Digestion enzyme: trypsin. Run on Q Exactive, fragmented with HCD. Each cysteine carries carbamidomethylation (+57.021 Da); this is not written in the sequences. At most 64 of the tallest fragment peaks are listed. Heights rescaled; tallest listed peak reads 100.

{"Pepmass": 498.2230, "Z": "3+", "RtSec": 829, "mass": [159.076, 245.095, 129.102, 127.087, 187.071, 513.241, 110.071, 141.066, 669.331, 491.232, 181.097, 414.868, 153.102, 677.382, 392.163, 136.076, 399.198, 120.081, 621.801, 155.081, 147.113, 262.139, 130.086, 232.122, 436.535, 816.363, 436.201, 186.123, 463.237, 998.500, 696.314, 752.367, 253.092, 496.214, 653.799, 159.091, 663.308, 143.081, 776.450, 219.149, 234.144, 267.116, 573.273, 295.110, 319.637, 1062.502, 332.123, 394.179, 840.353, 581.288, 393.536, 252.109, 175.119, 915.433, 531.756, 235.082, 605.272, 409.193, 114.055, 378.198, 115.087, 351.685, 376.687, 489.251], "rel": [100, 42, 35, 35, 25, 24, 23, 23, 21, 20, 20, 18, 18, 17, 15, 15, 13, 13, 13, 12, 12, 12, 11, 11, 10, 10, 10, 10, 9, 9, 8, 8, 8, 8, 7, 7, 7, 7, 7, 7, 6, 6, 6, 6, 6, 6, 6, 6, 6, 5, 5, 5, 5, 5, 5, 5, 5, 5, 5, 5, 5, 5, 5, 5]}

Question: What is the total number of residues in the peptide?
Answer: Peptide length = 13 residues.

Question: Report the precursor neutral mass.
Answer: By the relation M = (m/z − 1.00728) × 3, M is 1491.647 Da.

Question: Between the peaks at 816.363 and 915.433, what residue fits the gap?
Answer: The peaks are 99.070 apart, matching valine (V) with residue mass 99.068.

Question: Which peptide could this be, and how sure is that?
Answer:
1) DAPM(ox)FVM(ox)GVNHDK, probability 99%

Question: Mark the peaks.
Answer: y1 147.113 | y2 262.139 | y3 399.198 | y4 513.241 | y6 669.331 | y7 816.363 | y8 915.433 | y9 1062.502 | y9²⁺ 531.756 | y10²⁺ 605.272 | y11²⁺ 653.799 | y11³⁺ 436.201 | b2 187.071 | y1-H2O 129.102 | y1-NH3 130.086 | y4-NH3 496.214 | y7-CH4SO 752.367 | y9-CH4SO 998.500 | y10-CH4SO²⁺ 573.273 | y11-CH4SO²⁺ 621.801 | a2 159.076 | PM(ox)F internal 392.163 | M(ox)FV internal 394.179 | PM(ox)FV internal 491.232 | H immonium 110.071 | F immonium 120.081 | y11³⁺+i 436.535